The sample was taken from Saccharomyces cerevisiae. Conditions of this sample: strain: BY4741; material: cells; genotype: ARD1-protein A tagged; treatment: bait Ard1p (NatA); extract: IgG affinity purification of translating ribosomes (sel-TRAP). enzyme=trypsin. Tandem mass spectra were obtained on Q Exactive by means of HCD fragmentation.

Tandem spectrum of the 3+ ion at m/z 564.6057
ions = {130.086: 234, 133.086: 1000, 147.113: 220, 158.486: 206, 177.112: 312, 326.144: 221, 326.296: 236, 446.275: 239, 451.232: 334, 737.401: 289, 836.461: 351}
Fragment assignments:
| m/z | ion |
|---|---|
| 147.11 | y1 +K |
| 446.28 | y3 +LW |
| 737.40 | y5 +YQ |
| 836.46 | y6 +V |
| 130.09 | y1-NH3 |
| 326.14 | internal PNN |
Candidate: DNDSPNNVVYQLWK, high
PTMs: none | Calculated mass: 1690.7951 Da | Error: +0.1 ppm | Share of listed intensity explained: 43% | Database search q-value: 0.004 | Source protein: GTPase-activating protein BEM2/IPL2 (BEM2, P39960) | Residues: 823-836 | Species: Saccharomyces cerevisiae